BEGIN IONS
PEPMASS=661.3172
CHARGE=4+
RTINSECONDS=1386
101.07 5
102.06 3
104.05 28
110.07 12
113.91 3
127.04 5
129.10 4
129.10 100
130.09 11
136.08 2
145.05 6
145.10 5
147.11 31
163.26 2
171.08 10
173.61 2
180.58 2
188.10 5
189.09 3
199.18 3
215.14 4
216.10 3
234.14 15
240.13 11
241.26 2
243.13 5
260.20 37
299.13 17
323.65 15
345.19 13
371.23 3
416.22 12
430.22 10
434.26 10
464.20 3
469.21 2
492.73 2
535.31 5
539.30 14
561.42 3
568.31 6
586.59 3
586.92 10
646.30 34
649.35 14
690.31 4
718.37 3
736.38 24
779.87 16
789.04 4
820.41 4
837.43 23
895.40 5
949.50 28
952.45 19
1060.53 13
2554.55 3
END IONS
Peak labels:
147.11  y1 +K
234.14  y2 +S
434.26  y4 +SI
535.31  y5 +T
649.35  y6 +N
736.38  y7 +S
837.43  y8 +T
952.45  y9 +D
130.09  b3 3+ +MKK
430.22  b7 2+
779.87  b13 2+
129.10  y1-H2O
718.37  y7-H2O
820.41  y8-NH3
101.07  immonium Q
102.06  immonium E
104.05  immonium M
Proposed peptide: MKKEDNIQAKEENMDTSNTSISK isolated at M+1, probability 90%
PTMs: none | Molecular formula: C106H181N31O43S2 | Calculated monoisotopic mass: 2640.2371 Da | Protein: La-related protein 7 (LARP7, Q4G0J3) | Protein positions: 228-250 | Taxon: Homo sapiens | Observed mass: 2641.240 Da (M+1 peak) | Order not fixed by the main ion series: M1-K3, E4-I7, Q8-N13, S20-I21

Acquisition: Taxonomy: Homo sapiens. Conditions of this sample: method: strong cation exchange fractionation; extract: strong cation exchange peptide fraction; fraction: SCX fraction X. For digestion, trypsin was used. Fragmented using HCD.